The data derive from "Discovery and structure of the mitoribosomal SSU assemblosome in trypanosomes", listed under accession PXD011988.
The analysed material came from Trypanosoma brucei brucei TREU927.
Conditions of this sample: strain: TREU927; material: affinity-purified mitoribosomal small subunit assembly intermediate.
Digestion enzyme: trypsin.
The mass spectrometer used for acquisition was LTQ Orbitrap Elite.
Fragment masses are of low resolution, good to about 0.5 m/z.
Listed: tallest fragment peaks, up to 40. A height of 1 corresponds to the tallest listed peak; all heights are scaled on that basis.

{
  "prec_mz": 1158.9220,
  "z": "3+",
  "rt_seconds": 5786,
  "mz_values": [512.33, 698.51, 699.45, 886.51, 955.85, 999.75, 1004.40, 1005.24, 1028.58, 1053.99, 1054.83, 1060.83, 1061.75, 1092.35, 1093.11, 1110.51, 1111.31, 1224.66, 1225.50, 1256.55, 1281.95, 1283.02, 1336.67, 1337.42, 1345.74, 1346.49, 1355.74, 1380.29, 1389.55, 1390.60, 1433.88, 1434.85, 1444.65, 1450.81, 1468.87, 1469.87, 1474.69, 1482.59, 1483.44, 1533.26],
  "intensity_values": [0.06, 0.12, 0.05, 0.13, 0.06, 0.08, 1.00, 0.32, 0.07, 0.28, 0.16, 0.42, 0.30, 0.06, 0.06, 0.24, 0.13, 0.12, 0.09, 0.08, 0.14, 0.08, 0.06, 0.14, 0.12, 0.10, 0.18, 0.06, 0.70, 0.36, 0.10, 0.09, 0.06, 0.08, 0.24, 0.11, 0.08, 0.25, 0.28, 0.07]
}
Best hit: AEDPVWSQDDIVLPSFLEPEHAIGAAIASLGAR (fairly confident)
Mods: none
Calculated monoisotopic mass: 3473.7467 Da
Precursor mass error: -0.7 ppm
Source protein: Uncharacterized protein (Tb10.70.6170, Q38C69)
Position in protein: 264-296
Neutral mass: 3473.744 Da
Order not fixed by the main ion series: A1-E2, D3-V5, D10-I11, S15-E18, P19-A22, G24-R33
Peak identities:
mz,ion
512.33,b5
698.51,b6
699.45,b6 iso1
886.51,y10
955.85,y19²⁺
999.75,y11
1004.40,y20²⁺
1028.58,b9
1060.83,y21²⁺
1092.35,y31³⁺
1110.51,y22²⁺
1224.66,y24²⁺
1256.55,b11
1281.95,y25²⁺
1345.74,y26²⁺
1355.74,b12
1380.29,y27-H2O²⁺
1389.55,y27²⁺
1433.88,y15
1434.85,y15 iso1
1450.81,b13-H2O
1468.87,b13
1469.87,b13 iso1
1482.59,y28²⁺